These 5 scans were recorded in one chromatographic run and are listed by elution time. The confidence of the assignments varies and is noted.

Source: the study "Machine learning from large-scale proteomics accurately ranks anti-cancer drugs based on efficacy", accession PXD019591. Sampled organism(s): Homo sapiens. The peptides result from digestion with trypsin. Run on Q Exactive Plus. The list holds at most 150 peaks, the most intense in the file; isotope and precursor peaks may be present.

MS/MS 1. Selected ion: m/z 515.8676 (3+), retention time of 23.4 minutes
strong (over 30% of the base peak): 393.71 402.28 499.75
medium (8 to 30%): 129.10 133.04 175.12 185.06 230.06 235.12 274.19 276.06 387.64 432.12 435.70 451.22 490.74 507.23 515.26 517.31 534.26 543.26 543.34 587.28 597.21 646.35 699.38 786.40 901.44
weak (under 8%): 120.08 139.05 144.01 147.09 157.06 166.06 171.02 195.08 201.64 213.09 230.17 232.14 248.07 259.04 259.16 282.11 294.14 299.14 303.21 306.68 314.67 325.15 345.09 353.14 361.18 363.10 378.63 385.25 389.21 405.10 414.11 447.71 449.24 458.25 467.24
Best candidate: C[Carbamidomethyl]DSSPDS[Phospho]AEDVRK
Confidence: confident
Chemical formula: C56H93N18O29PS | Calculated monoisotopic mass: 1544.5814 Da | Measured neutral mass: 1544.581 Da | Residues the ladder does not order: C1-D2, S4-A8, R12-K13
Matched peaks: 499.75 is y9-H3PO4++, 393.71 is y7-H3PO4++, 402.28 is y3, 901.44 is y8-H3PO4, 276.06 is b2, 129.10 is y1-H2O, 543.26 is y10-H3PO4++, 646.35 is y5, 133.04 is a1, 786.40 is y7-H3PO4, 451.22 is y8-H3PO4++, 432.12 is b4-H2O, 699.38 is y6-H2O, 213.09 is internal PD, 248.07 is a2, 363.10 is b3, 345.09 is b3-H2O, 201.64 is y3++, 385.25 is y3-NH3, 303.21 is y2, 314.67 is y5-H2O++, 259.16 is y4++

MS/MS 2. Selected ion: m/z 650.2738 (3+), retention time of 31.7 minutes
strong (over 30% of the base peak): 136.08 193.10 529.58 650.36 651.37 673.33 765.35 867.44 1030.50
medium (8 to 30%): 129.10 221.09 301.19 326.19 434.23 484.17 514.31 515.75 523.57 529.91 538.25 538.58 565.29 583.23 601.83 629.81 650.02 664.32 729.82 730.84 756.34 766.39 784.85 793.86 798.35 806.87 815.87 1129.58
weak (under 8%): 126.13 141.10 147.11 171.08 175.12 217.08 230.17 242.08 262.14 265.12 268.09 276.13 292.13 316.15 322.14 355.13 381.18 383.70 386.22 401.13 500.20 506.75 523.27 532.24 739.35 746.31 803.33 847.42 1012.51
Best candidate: GYTS[Phospho]DSEVYTDHGRPGK
Confidence: confident
Chemical formula: C79H118N23O33P | Calculated monoisotopic mass: 1947.8000 Da | Measured neutral mass: 1947.800 Da | Residues the ladder does not order: G1-Y2, G13-R14, P15-G16
Matched peaks: 193.10 is a2, 136.08 is Y immonium, 1030.50 is y9, 673.33 is y12++, 867.44 is y8, 765.35 is y14-H3PO4++, 565.29 is y10++, 326.19 is y6++, 514.31 is y5, 515.75 is y9++, 815.87 is y15-H3PO4++, 766.39 is y7, 221.09 is b2, 301.19 is y3, 1129.58 is y10, 434.23 is y8++, 664.32 is y12-H2O++, 629.81 is y11++, 129.10 is y1-H2O, 730.84 is y13++, 217.08 is internal SE, 506.75 is y9-H2O++, 383.70 is y7++, 147.11 is y1, 316.15 is internal SEV, 322.14 is b3, 265.12 is internal YT

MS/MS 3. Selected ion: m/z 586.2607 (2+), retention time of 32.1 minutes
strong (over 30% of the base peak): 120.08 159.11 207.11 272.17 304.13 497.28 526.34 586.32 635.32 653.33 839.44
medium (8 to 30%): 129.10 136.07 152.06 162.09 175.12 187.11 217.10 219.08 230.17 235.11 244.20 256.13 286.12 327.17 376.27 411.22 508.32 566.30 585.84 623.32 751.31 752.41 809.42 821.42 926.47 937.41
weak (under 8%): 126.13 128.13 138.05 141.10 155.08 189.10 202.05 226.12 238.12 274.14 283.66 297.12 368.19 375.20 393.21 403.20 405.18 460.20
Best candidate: FSSVSS[Phospho]PQPR
Confidence: confident
Chemical formula: C47H75N14O19P | Calculated monoisotopic mass: 1170.5071 Da | Measured neutral mass: 1170.507 Da | Residues the ladder does not order: F1-S2, S3-V4, S5-S6, P7-Q8
Matched peaks: 120.08 is F immonium, 497.28 is y4, 653.33 is y6-H3PO4, 839.44 is y8-H3PO4, 207.11 is a2, 304.13 is b3-H2O, 272.17 is y2, 159.11 is internal SV-CO, 235.11 is b2, 926.47 is y9-H3PO4, 937.41 is y8, 751.31 is y6, 217.10 is b2-H2O, 566.30 is y5-H3PO4, 187.11 is internal SV, 175.12 is y1, 327.17 is y6-H3PO4++, 256.13 is internal SSV-H2O, 460.20 is y8-H2O++, 403.20 is b4-H2O, 226.12 is internal PQ, 283.66 is y5-H3PO4++, 274.14 is internal SSV

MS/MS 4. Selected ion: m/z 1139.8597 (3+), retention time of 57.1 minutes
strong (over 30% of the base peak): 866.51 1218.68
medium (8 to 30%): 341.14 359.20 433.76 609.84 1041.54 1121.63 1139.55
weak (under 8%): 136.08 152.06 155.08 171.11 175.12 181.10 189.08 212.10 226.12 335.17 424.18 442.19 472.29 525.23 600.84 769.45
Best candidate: TSSDSALHTSVMNPS[Phospho]PQDTYPGPTPPSILPSR
Confidence: doubtful
Not ruled out: TSSDSALHTS[Phospho]VMNPSPQDTYPGPTPPSILPSR, doubtful; TSS[Phospho]DSALHTSVMNPSPQDTYPGPTPPSILPSR, doubtful; TSSDS[Phospho]ALHTSVMNPSPQDTYPGPTPPSILPSR, doubtful
The doubt is over which residue is modified.
Measured neutral mass: 3416.557 Da
Matched peaks for the first candidate: 1218.68 is y12, 866.51 is y8, 433.76 is y8++, 609.84 is y12++, 1121.63 is y11, 341.14 is internal PQD, 359.20 is y3, 226.12 is internal PQ, 472.29 is y4, 769.45 is y7, 442.19 is internal PQDT, 600.84 is y12-H2O++, 155.08 is internal PG, 136.08 is Y immonium, 212.10 is internal NP, 175.12 is y1, 189.08 is b2

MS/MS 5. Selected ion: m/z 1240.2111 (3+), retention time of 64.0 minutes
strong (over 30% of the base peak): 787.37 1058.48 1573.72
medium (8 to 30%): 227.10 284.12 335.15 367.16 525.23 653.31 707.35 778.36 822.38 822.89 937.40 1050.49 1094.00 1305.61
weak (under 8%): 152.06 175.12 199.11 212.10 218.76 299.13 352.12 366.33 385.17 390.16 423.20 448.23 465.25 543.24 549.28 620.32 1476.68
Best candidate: LAS[Phospho]PSGSTSS[Phospho]GLEVVAPEGTSAPGGGPGTLDDSATIC[Carbamidomethyl]R
Confidence: doubtful
Not ruled out: LAS[Phospho]PSGSTS[Phospho]SGLEVVAPEGTSAPGGGPGTLDDSATIC[Carbamidomethyl]R, doubtful; LAS[Phospho]PSGS[Phospho]TSSGLEVVAPEGTSAPGGGPGTLDDSATIC[Carbamidomethyl]R, doubtful; LAS[Phospho]PS[Phospho]GSTSSGLEVVAPEGTSAPGGGPGTLDDSATIC[Carbamidomethyl]R, doubtful
The doubt is over which residue is modified.
Measured neutral mass: 3717.611 Da
Matched peaks for the first candidate: 787.37 is y16++, 1573.72 is y16, 1058.48 is y22++, 822.38 is y7, 1305.61 is y12, 707.35 is y6, 1050.49 is y9, 1094.00 is y23++, 937.40 is y8, 335.15 is y2, 778.36 is y16-H2O++, 284.12 is internal PEG, 653.31 is y12++, 227.10 is internal PE, 385.17 is internal PEGT, 1476.68 is y15, 620.32 is y5, 549.28 is y4, 543.24 is internal PEGTSA, 448.23 is y3, 212.10 is internal PGG, 175.12 is y1, 423.20 is internal PGGGPG, 352.12 is b3, 199.11 is internal PE-CO